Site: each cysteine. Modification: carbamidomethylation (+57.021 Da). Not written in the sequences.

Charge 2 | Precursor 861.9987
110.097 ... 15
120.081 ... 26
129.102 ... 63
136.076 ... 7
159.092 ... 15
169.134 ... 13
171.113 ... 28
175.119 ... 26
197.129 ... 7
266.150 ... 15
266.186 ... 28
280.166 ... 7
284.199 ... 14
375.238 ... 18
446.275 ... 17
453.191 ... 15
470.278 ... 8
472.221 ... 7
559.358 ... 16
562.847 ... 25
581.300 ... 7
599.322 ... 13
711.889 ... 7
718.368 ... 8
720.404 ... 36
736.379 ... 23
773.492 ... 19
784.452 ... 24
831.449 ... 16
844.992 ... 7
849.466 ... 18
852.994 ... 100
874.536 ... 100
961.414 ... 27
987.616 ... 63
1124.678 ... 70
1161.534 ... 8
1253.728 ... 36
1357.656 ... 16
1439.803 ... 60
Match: [+42.0106]-LKWEHITTLIASLR
Reliability: very high, 99%
Chemical formula: C80H131N21O21; Calculated mass: 1721.9828 Da; Mass error: +0.0 ppm; Share of listed intensity explained: 76%; Species: Homo sapiens; Residues whose order the peaks leave open: T8-L9, S12-L13
Ions assigned: imm(W) at 159.092 | y1 at 175.119 | b2-H2O at 266.186 | b2 at 284.199 | y3 at 375.238 | y4 at 446.275 | internal WEH at 453.191 | b3 at 470.278 | y5 at 559.358 | y10++ at 562.847 | b4-H2O at 581.300 | b4 at 599.322 | y12-NH3++ at 711.889 | b5-H2O at 718.368 | y12++ at 720.404 | b5 at 736.379 | y7 at 773.492 | y13++ at 784.452 | b6-H2O at 831.449 | b6 at 849.466 | p-H2O++ at 852.994 | y8 at 874.536 | y9 at 987.616 | y10 at 1124.678 | y11 at 1253.728 | y12 at 1439.803

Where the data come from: This one is from Homo sapiens. Affinity or immunoprecipitation of ASK complexes from cell lysates, tryptic digestion, stable isotope-labelled peptide standards; size exclusion fractionation; LC-MS/MS on Q Exactive Plus with discovery and parallel reaction monitoring acquisition. Experimental condition: tag: FLAG. The peptides come from proteins digested with trypsin. Fragmented by HCD.